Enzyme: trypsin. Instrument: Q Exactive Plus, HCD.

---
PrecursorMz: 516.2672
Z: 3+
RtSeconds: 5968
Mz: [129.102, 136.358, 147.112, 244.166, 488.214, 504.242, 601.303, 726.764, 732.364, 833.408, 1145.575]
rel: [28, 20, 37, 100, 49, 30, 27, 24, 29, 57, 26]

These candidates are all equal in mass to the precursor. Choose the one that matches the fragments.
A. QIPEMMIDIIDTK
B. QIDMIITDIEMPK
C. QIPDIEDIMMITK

B fits best. Matching the b and y ions to the spectrum gives 1 for A, 7 for B and 1 for C.

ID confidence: confident
Explained peaks: y1-H2O at 129.10; y1 at 147.11; y2 at 244.17; b4 at 488.21; y4 at 504.24; b5 at 601.30; y6 at 732.36; y7 at 833.41